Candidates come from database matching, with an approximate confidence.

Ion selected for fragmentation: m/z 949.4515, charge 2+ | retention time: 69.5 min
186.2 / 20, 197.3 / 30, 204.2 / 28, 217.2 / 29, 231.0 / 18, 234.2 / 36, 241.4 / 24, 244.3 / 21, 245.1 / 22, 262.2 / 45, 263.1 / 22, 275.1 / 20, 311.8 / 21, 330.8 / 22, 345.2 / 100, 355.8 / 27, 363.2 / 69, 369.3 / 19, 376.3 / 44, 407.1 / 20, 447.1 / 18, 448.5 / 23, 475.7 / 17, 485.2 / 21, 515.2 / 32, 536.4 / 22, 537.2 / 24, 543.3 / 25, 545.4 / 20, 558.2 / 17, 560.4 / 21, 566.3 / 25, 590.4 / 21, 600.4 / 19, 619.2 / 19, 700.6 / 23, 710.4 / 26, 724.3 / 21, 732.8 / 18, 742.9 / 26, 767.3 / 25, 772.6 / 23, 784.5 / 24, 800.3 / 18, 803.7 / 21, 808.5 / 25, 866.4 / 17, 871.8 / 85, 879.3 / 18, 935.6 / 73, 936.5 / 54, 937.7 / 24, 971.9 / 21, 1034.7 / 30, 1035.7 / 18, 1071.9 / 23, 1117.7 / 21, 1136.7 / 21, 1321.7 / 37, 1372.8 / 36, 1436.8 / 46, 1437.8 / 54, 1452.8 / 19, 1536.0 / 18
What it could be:
  NFTVDGETVGNM[Oxidation]VAATAGK - 99%
Mods: oxidation on M12
Error: -0.2 ppm
Source protein: Elongation factor Ts (tsf, Q9RU80)
Position in protein: 109-127
Species: Deinococcus radiodurans
Observed mass: 1896.888 Da
Assignments:
186.2 / 20 (y(2)-18), 197.3 / 30 (?), 204.2 / 28 (y(2)), 217.2 / 29 (?), 231.0 / 18 (?), 234.2 / 36 (a(2)), 241.4 / 24 (?), 244.3 / 21 (b(2)-18), 245.1 / 22 (b(2)-17), 262.2 / 45 (b(2)), 263.1 / 22 (?), 275.1 / 20 (?), 311.8 / 21 (?), 330.8 / 22 (?), 345.2 / 100 (b(3)-18), 355.8 / 27 (?), 363.2 / 69 (b(3)), 369.3 / 19 (?), 376.3 / 44 (y(4)), 407.1 / 20 (?), 447.1 / 18 (?), 448.5 / 23 (?), 475.7 / 17 (?), 485.2 / 21 (?), 515.2 / 32 (?), 536.4 / 22 (?), 537.2 / 24 (?), 543.3 / 25 (?), 545.4 / 20 (?), 558.2 / 17 (?), 560.4 / 21 (b(5)-17), 566.3 / 25 (?), 590.4 / 21 (?), 600.4 / 19 (y(7)-17), 619.2 / 19 (?), 700.6 / 23 (?), 710.4 / 26 (?), 724.3 / 21 (?), 732.8 / 18 (?), 742.9 / 26 (?), 767.3 / 25 (?), 772.6 / 23 (?), 784.5 / 24 (?), 800.3 / 18 (?), 803.7 / 21 (?), 808.5 / 25 (?), 866.4 / 17 (?), 871.8 / 85 (?), 879.3 / 18 (?), 935.6 / 73 (y(10)), 936.5 / 54 (y(10) 13C), 937.7 / 24 (?), 971.9 / 21 (?), 1034.7 / 30 (y(11)), 1035.7 / 18 (y(11) 13C), 1071.9 / 23 (?), 1117.7 / 21 (y(12)-18), 1136.7 / 21 (?), 1321.7 / 37 (y(14)), 1372.8 / 36 (?), 1436.8 / 46 (y(15)), 1437.8 / 54 (?), 1452.8 / 19 (?), 1536.0 / 18 (?)

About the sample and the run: Protease: trypsin. Fragmentation was done with HCD. The fragment scans are low resolution (about ±0.5 m/z).